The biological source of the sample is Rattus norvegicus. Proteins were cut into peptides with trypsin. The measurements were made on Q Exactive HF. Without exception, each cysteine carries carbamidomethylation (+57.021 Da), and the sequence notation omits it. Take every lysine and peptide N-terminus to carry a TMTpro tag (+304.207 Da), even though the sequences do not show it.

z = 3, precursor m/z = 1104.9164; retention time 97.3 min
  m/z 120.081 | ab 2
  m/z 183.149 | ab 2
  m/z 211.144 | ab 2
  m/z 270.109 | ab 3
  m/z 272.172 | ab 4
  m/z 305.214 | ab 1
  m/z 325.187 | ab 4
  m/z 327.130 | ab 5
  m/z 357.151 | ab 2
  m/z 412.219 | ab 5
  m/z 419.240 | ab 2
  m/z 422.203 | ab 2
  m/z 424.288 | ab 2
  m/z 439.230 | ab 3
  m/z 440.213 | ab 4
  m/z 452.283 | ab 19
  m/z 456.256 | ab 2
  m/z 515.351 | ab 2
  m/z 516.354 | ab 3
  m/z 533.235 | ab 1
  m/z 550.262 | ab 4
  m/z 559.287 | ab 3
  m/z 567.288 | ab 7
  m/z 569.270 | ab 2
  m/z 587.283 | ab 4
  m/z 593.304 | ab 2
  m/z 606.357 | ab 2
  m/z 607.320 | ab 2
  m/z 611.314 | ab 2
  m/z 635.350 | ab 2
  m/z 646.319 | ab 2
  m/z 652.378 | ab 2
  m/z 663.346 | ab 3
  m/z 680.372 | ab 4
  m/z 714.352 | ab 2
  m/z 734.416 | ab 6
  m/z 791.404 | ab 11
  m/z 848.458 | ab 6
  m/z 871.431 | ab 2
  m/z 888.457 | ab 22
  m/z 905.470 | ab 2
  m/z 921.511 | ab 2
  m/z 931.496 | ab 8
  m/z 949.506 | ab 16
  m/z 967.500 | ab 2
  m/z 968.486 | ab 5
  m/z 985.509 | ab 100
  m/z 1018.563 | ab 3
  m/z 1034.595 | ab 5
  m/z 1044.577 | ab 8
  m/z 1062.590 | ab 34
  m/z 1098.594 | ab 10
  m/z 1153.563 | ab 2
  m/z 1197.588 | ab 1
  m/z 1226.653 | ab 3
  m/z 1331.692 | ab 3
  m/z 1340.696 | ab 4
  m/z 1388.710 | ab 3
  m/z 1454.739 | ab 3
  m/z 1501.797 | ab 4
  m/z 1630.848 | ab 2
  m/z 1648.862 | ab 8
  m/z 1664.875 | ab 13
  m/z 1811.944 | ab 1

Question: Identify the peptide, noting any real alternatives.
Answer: FPGQNTLPGDGLFPLNNQLPPPSSTFPR [secure, 99%]

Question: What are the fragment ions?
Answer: 272.172: y2, 419.240: y3, 607.320: y5, 791.404: y7, 888.457: y8, 985.509: y9, 1098.594: y10, 1226.653: y11, 1340.696: y12, 1454.739: y13, 1664.875: y15, 1811.944: y16, 452.283: b1, 606.357: b3, 734.416: b4, 848.458: b5, 949.506: b6, 1062.590: b7, 1331.692: b10, 1388.710: b11, 1501.797: b12, 1648.862: b13, 871.431: y8-NH3, 967.500: y9-H2O, 968.486: y9-NH3, 931.496: b6-H2O, 1044.577: b7-H2O, 1630.848: b13-H2O, 424.288: a1, 921.511: a6, 1034.595: a7, 183.149: int. LP-CO, 211.144: int. LP, 270.109: int. PGD, 325.187: int. PLN, 327.130: int. PGDG, 357.151: int. NNQ, 439.230: int. PLNN, 440.213: int. PGDGL, 567.288: int. PLNNQ, 587.283: int. PGDGLF, 611.314: int. PGQNTL, 680.372: int. PLNNQL, 120.081: immonium F, 305.214: tag ion

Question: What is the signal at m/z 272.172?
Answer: The peak at m/z 272.172 is y2: the last 2 residues (PR), charge 1+.